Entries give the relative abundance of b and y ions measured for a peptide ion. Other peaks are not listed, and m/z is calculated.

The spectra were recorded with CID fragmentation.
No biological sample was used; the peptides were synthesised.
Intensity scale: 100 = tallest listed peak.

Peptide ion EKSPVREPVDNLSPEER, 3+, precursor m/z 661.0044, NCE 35
217.106 : 1% [y3^2]
221.618 : 1% [b4^2]
258.145 : 3% [b2]
265.632 : 3% [y4^2]
271.153 : 1% [b5^2]
304.162 : 10% [y2]
309.148 : 4% [y5^2]
345.177 : 6% [b3]
349.203 : 1% [b6^2]
365.690 : 1% [y6^2]
433.204 : 1% [y3]
442.230 : 1% [b4]
462.251 : 1% [b8^2]
480.225 : 1% [y8^2]
511.785 : 2% [b9^2]
530.257 : 32% [y4]
541.298 : 1% [b5]
569.299 : 7% [b10^2]
578.286 : 3% [y10^2]
617.289 : 59% [y5]
626.320 : 4% [b11^2]
642.807 : 5% [y11^2]
682.862 : 9% [b12^2]
697.399 : 1% [b6]
720.857 : 6% [y12^2]
726.378 : 7% [b13^2]
730.373 : 8% [y6]
770.392 : 2% [y13^2]
774.904 : 1% [b14^2]
818.918 : 67% [y14^2]
826.442 : 2% [b7]
839.426 : 9% [b15^2]
844.416 : 18% [y7]
862.434 : 100% [y15^2]
903.947 : 2% [b16^2]
923.495 : 1% [b8]
926.482 : 1% [y16^2]
959.443 : 10% [y8]
1022.563 : 1% [b9]
1058.511 : 1% [y9]
1137.590 : 1% [b10]
1155.564 : 1% [y10]
1251.633 : 1% [b11]
1284.607 : 1% [y11]
1364.717 : 1% [b12]
1451.749 : 1% [b13]

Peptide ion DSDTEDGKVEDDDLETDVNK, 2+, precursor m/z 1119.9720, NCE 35
318.093 : 1% [b3]
360.224 : 12% [y3]
419.141 : 3% [b4]
475.251 : 13% [y4]
548.183 : 5% [b5]
576.299 : 33% [y5]
582.257 : 1% [y10^2]
663.210 : 14% [b6]
705.341 : 14% [y6]
711.263 : 4% [b13^2]
720.232 : 8% [b7]
760.360 : 4% [y13^2]
767.805 : 2% [b14^2]
788.870 : 36% [y14^2]
818.425 : 59% [y7]
832.326 : 7% [b15^2]
846.384 : 16% [y15^2]
848.327 : 19% [b8]
882.850 : 4% [b16^2]
933.452 : 55% [y8]
940.364 : 3% [b17^2]
947.395 : 55% [b9]
961.429 : 87% [y17^2]
989.898 : 9% [b18^2]
1018.943 : 33% [y18^2]
1046.919 : 6% [b19^2]
1048.479 : 65% [y9]
1062.459 : 100% [y19^2]
1076.438 : 43% [b10]
1163.506 : 48% [y10]
1191.465 : 56% [b11]
1292.549 : 70% [y11]
1306.492 : 36% [b12]
1391.617 : 77% [y12]
1421.519 : 46% [b13]
1519.712 : 8% [y13]
1534.603 : 14% [b14]
1576.734 : 55% [y14]
1663.645 : 23% [b15]
1691.761 : 14% [y15]
1764.693 : 5% [b16]
1820.803 : 1% [y16]
1879.720 : 27% [b17]
1978.788 : 13% [b18]

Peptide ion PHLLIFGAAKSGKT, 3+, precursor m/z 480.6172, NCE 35
153.095 : 1% [y3^2]
231.147 : 1% [b4^2]
235.119 : 43% [b2]
248.160 : 1% [y2]
260.658 : 3% [y5^2]
296.177 : 3% [y6^2]
305.182 : 1% [y3]
331.695 : 2% [y7^2]
348.203 : 8% [b3]
360.206 : 10% [y8^2]
361.223 : 4% [b6^2]
389.734 : 4% [b7^2]
392.214 : 11% [y4]
425.253 : 15% [b8^2]
433.740 : 18% [y9^2]
460.771 : 16% [b9^2]
461.287 : 16% [b4]
490.282 : 9% [y10^2]
520.309 : 7% [y5]
524.819 : 2% [b10^2]
546.824 : 27% [y11^2]
568.335 : 4% [b11^2]
574.371 : 21% [b5]
591.346 : 12% [y6]
596.846 : 3% [b12^2]
603.366 : 100% [y12^2]
660.893 : 56% [b13^2]
662.383 : 18% [y7]
671.896 : 20% [y13^2]
719.405 : 12% [y8]
721.440 : 9% [b6]
778.461 : 6% [b7]
849.498 : 4% [b8]
866.473 : 6% [y9]
920.535 : 3% [b9]
979.557 : 2% [y10]
1048.630 : 1% [b10]
1092.641 : 1% [y11]
1135.662 : 1% [b11]
1192.684 : 1% [b12]
1205.725 : 1% [y12]

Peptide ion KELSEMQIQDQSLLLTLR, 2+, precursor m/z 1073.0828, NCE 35
371.229 : 6% [b3]
389.251 : 17% [y3]
458.261 : 4% [b4]
502.335 : 20% [y4]
544.276 : 1% [b9^2]
587.304 : 9% [b5]
615.419 : 24% [y5]
650.385 : 1% [y11^2]
709.335 : 1% [b12^2]
714.414 : 1% [y12^2]
718.344 : 15% [b6]
728.503 : 14% [y6]
779.935 : 1% [y13^2]
815.535 : 23% [y7]
844.456 : 1% [y14^2]
846.403 : 19% [b7]
878.961 : 1% [b15^2]
929.485 : 1% [b16^2]
943.594 : 84% [y8]
944.514 : 39% [y16^2]
959.487 : 43% [b8]
986.027 : 2% [b17^2]
1009.035 : 5% [y17^2]
1058.620 : 45% [y9]
1087.545 : 9% [b9]
1186.679 : 100% [y10]
1202.572 : 55% [b10]
1299.763 : 67% [y11]
1330.631 : 9% [b11]
1417.663 : 7% [b12]
1427.822 : 39% [y12]
1530.747 : 13% [b13]
1558.862 : 39% [y13]
1643.831 : 17% [b14]
1687.905 : 11% [y14]
1756.915 : 22% [b15]
1774.937 : 18% [y15]
1857.963 : 5% [b16]
1888.021 : 6% [y16]
1971.047 : 7% [b17]

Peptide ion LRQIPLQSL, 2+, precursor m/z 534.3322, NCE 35
219.134 : 18% [y2]
256.171 : 1% [b4^2]
270.192 : 1% [b2]
304.698 : 1% [b5^2]
347.193 : 7% [y3]
361.240 : 1% [b6^2]
398.251 : 1% [b3]
425.269 : 14% [b7^2]
460.277 : 8% [y4]
468.785 : 47% [b8^2]
477.790 : 1% [y8^2]
511.335 : 100% [b4]
557.329 : 80% [y5]
608.388 : 2% [b5]
670.413 : 1% [y6]
721.472 : 15% [b6]
798.472 : 2% [y7]
849.531 : 41% [b7]
936.562 : 2% [b8]
954.573 : 1% [y8]

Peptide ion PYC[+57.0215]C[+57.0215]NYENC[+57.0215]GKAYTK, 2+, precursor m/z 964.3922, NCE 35
411.224 : 18% [y3]
414.208 : 1% [y7^2]
421.154 : 20% [b3]
482.261 : 31% [y4]
581.185 : 9% [b4]
610.356 : 7% [y5]
617.282 : 2% [y10^2]
667.377 : 19% [y6]
674.304 : 2% [y11^2]
695.228 : 15% [b5]
723.765 : 1% [b11^2]
754.319 : 4% [y12^2]
759.284 : 9% [b12^2]
827.408 : 29% [y7]
834.334 : 100% [y13^2]
840.816 : 8% [b13^2]
858.291 : 19% [b6]
891.339 : 12% [b14^2]
915.866 : 46% [y14^2]
941.451 : 63% [y8]
987.333 : 18% [b7]
1070.494 : 46% [y9]
1101.376 : 15% [b8]
1233.557 : 34% [y10]
1261.407 : 9% [b9]
1318.429 : 5% [b10]
1347.600 : 27% [y11]
1446.524 : 28% [b11]
1507.630 : 30% [y12]
1517.561 : 19% [b12]
1667.661 : 10% [y13]
1680.624 : 19% [b13]
1781.672 : 3% [b14]
1830.724 : 1% [y14]

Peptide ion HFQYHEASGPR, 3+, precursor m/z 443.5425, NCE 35
165.100 : 1% [y3^2]
175.119 : 2% [y1]
207.100 : 1% [b3^2]
208.616 : 2% [y4^2]
244.135 : 1% [y5^2]
272.172 : 4% [y2]
285.135 : 18% [b2]
308.656 : 1% [y6^2]
329.193 : 14% [y3]
357.161 : 88% [b5^2]
377.186 : 22% [y7^2]
413.193 : 5% [b3]
416.225 : 46% [y4]
421.683 : 91% [b6^2]
457.201 : 31% [b7^2]
458.717 : 8% [y8^2]
487.262 : 100% [y5]
500.717 : 7% [b8^2]
522.747 : 10% [y9^2]
529.228 : 4% [b9^2]
576.257 : 37% [b4]
596.281 : 75% [y10^2]
616.305 : 85% [y6]
713.315 : 13% [b5]
753.364 : 7% [y7]
842.358 : 1% [b6]
913.395 : 1% [b7]
916.427 : 5% [y8]
1000.427 : 1% [b8]
1057.449 : 1% [b9]

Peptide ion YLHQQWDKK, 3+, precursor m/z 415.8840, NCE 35
138.108 : 4% [y2^2]
147.113 : 4% [y1]
195.621 : 1% [y3^2]
207.610 : 1% [b3^2]
271.640 : 1% [b4^2]
275.208 : 26% [y2]
277.155 : 12% [b2]
288.661 : 1% [y4^2]
335.669 : 2% [b5^2]
352.690 : 1% [y5^2]
390.235 : 6% [y3]
414.214 : 1% [b3]
416.719 : 1% [y6^2]
428.709 : 3% [b6^2]
485.249 : 100% [y7^2]
486.222 : 65% [b7^2]
541.791 : 33% [y8^2]
542.272 : 33% [b4]
550.270 : 1% [b8^2]
576.314 : 7% [y4]
670.331 : 4% [b5]
704.373 : 1% [y5]
832.431 : 1% [y6]
856.410 : 1% [b6]
969.490 : 1% [y7]
971.437 : 4% [b7]

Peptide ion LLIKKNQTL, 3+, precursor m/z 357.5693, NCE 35
132.102 : 1% [y1]
227.175 : 12% [b2]
233.150 : 1% [y2]
298.728 : 1% [b5^2]
302.177 : 1% [y5^2]
340.259 : 1% [b3]
366.224 : 1% [y6^2]
419.779 : 1% [b7^2]
422.766 : 100% [y7^2]
470.303 : 3% [b8^2]
475.251 : 1% [y4]
479.308 : 35% [y8^2]
596.449 : 1% [b5]
603.346 : 1% [y5]
731.441 : 1% [y6]
844.525 : 1% [y7]

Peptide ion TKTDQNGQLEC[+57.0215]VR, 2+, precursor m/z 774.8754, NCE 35
230.150 : 12% [b2]
274.187 : 3% [y2]
331.198 : 9% [b3]
373.177 : 4% [b7^2]
431.216 : 1% [y7^2]
434.218 : 51% [y3]
437.207 : 1% [b8^2]
446.225 : 35% [b4]
488.237 : 1% [y8^2]
493.749 : 1% [b9^2]
552.267 : 3% [y9^2]
558.270 : 2% [b10^2]
563.261 : 61% [y4]
574.283 : 11% [b5]
638.285 : 2% [b11^2]
660.304 : 4% [y11^2]
676.345 : 57% [y5]
688.326 : 14% [b6]
724.352 : 22% [y12^2]
745.348 : 8% [b7]
804.403 : 16% [y6]
861.425 : 65% [y7]
873.406 : 10% [b8]
975.468 : 58% [y8]
986.490 : 16% [b9]
1103.526 : 81% [y9]
1115.533 : 26% [b10]
1218.553 : 41% [y10]
1275.563 : 7% [b11]
1319.601 : 100% [y11]
1374.632 : 19% [b12]
1447.696 : 1% [y12]